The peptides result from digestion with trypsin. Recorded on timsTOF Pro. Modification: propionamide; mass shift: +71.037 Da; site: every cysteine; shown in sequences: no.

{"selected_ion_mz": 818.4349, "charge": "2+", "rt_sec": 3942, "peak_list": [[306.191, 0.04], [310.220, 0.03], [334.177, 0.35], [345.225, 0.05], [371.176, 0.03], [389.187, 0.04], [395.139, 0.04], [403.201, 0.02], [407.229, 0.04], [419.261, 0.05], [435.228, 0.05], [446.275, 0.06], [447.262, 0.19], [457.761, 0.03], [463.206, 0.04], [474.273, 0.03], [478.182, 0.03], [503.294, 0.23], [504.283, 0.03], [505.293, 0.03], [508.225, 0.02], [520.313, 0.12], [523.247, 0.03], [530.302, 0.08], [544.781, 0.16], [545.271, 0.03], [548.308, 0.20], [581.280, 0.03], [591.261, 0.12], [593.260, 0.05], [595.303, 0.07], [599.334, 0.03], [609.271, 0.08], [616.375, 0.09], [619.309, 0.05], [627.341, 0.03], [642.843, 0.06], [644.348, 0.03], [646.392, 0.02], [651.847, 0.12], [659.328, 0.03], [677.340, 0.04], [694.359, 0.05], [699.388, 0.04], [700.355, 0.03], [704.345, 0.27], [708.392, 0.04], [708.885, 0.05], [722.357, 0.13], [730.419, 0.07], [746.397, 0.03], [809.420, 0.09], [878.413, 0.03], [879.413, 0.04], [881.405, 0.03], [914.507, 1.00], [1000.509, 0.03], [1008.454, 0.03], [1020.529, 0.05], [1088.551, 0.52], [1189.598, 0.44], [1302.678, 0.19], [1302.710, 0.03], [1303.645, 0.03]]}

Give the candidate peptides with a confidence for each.
1. GYILTCPSNLGTGLR (prob. 99%)

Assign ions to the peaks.
b3 at 334.177, y3 at 345.225, internal LTC-H2O at 371.176, internal LTC at 389.187, y4 at 446.275, b4 at 447.262, y9^2 at 457.761, y5 at 503.294, a5 at 520.313, b5-H2O at 530.302, y10^2 at 544.781, b5 at 548.308, y11^2 at 595.303, y6 at 616.375, y12-H2O^2 at 642.843, y12^2 at 651.847, a6 at 694.359, y13-H2O^2 at 699.388, b6-H2O at 704.345, y13^2 at 708.392, b6 at 722.357, y7 at 730.419, p-H2O^2 at 809.420, y9 at 914.507, y10 at 1088.551, y11 at 1189.598, y12 at 1302.678

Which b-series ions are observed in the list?
b3, b4, b5 and b6.

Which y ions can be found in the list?
y3, y4, y5, y6, y7, y9, y10, y11, y12 and y13.

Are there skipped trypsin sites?
None.

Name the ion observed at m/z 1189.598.
The ion y11 accounts for m/z 1189.598: the last 11 residues (TCPSNLGTGLR), charge 1+.